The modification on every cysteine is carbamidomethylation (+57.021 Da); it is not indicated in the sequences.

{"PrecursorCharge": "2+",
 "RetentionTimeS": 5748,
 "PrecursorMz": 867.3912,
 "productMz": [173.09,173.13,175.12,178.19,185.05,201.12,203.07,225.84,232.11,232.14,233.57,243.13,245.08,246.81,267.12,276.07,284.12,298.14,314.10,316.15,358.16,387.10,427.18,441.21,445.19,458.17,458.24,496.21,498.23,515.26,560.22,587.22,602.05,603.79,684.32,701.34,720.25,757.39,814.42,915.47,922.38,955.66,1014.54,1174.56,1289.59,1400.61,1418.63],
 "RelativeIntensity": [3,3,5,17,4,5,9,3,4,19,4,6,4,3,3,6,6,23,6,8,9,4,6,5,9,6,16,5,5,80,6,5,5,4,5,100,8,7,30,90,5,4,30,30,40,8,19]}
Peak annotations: {"y1+ +R": 175.12, "y2+ +G": 232.14, "y4+ +PE": 458.24, "y5+ +G": 515.26, "y6+ +W": 701.34, "y7+ +I": 814.42, "y8+ +T": 915.47, "y9+ +V": 1014.54, "y10+ +C": 1174.56, "y11+ +D": 1289.59, "y12+ +E": 1418.63, "b2+ +DS": 203.07, "b3+ +L": 316.15, "b4+ +E": 445.19, "b5+ +D": 560.22, "b6+ +C": 720.25, "y4-NH3+": 441.21, "y5-NH3+": 498.23, "y6-NH3+": 684.32, "y12-H2O+": 1400.61, "b2-H2O+": 185.05, "b3-H2O+": 298.14, "b4-H2O+": 427.18, "internal-SL-CO": 173.13, "internal-SL": 201.12, "internal-LE": 243.13, "internal-ED": 245.08, "internal-DC": 276.07, "internal-GPE": 284.12, "internal-LED": 358.16}
Candidates, best first:
1) DSLEDCVTIWGPEGR | 99%
Formula: C73H112N20O27S | Theoretical neutral mass: 1732.7726 Da | Backbone bonds with an ion: 12 of 14 | Species: Homo sapiens | Precursor neutral mass: 1732.768 Da

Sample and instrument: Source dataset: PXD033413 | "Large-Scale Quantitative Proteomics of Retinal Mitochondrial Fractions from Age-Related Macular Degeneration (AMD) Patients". The sample is from Homo sapiens. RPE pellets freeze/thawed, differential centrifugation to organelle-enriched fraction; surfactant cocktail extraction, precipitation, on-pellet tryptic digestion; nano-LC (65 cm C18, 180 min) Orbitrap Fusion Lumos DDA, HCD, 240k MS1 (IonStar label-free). Experimental condition: material: retinal pigment epithelium, organelle-enriched fraction; clinical group: early AMD (Minnesota Grading System stage 2). The digesting enzyme was trypsin. Measurements were performed with Orbitrap Fusion Lumos as the instrument.